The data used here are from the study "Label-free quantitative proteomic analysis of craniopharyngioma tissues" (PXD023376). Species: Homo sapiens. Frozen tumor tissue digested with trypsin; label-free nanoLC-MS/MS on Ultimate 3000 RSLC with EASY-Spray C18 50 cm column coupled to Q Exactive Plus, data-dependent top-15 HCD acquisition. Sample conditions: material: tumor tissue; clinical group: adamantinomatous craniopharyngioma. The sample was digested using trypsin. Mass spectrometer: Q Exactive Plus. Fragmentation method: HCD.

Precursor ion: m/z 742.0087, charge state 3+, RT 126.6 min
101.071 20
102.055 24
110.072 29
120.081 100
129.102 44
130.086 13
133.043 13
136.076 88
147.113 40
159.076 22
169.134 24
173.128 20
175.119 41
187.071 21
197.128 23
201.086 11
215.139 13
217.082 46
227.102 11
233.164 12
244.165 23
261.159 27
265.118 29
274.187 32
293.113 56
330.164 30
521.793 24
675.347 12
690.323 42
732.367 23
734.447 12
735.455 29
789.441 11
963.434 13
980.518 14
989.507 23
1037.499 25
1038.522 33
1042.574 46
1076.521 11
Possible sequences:
1. ESAEPMSGYPVIC[Carbamidomethyl]ITAC[Carbamidomethyl]NPK [0.90]
Modified residues: carbamidomethylation on C13 and carbamidomethylation on C17
Elemental formula: C94H150N24O32S3
Precursor mass error: +1.5 ppm
Explained intensity: 32%
Source protein: FRAS1-related extracellular matrix protein 2 (FREM2, Q5SZK8)
Residues: 2391-2410
Taxon: Homo sapiens
Measured neutral mass: 2223.004 Da
Order not fixed by the main ion series: E1-S2, A3-V11, C13-I14, T15-N18
Assignments:
ion	m/z
a1	102.055
y1-H2O	129.102
y1-NH3	130.086
Imm-C(cam)	133.043
Imm-Y	136.076
y1	147.113
b2	217.082
y2	244.165
y6	690.323
y8	963.434
y9	1076.521